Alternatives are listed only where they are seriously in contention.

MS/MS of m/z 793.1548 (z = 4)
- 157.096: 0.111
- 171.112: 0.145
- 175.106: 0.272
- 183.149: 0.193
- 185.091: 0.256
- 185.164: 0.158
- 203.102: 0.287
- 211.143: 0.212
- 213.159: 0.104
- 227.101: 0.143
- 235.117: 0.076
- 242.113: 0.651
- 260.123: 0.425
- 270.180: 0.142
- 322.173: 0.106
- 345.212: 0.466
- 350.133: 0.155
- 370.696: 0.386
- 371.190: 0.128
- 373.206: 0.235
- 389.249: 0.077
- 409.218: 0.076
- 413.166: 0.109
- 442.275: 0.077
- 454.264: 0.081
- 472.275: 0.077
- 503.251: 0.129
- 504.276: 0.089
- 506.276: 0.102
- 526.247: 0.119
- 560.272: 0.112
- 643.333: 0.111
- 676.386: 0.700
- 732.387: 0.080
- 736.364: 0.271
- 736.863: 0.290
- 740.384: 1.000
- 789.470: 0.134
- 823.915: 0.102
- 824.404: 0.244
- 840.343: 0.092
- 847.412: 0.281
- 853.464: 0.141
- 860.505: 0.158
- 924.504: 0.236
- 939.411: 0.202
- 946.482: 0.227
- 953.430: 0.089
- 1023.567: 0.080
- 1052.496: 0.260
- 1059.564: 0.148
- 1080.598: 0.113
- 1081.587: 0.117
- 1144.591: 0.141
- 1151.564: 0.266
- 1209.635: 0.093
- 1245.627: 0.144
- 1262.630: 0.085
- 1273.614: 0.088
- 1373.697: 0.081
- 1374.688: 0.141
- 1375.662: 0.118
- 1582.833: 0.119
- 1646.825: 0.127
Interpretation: TTGIVLDSGDGVSHTVPIYEGFALPHAIM(ox)R (high)
Mods: oxidation on M29 | Molecular formula: C141H221N37O44S | Precursor mass error: -0.4 ppm | Share of listed intensity explained: 53% | Backbone bonds with an ion: 9 of 29 | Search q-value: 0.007 | Order taken from the database: L6-F22, A27-R30
Ion assignments: 506.276: y4 | 643.333: y5 +H | 322.173: y5^2+ | 740.384: y6 +P | 370.696: y6^2+ | 853.464: y7 +L | 924.504: y8 +A | 203.102: b2 +TT | 260.123: b3 +G | 373.206: b4 +I | 472.275: b5 +V | 442.275: y4-CH4SO | 676.386: y6-CH4SO | 789.470: y7-CH4SO | 860.505: y8-CH4SO | 185.091: b2-H2O | 242.113: b3-H2O | 454.264: b5-H2O | 175.106: a2 | 345.212: a4 | 270.180: int. GIV | 350.133: int. YEG | 503.251: int. PIYE | 560.272: int. PIYEG

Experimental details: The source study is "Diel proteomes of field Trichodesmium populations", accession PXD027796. The enzyme used for digestion was trypsin. These spectra were measured on Q Exactive HF.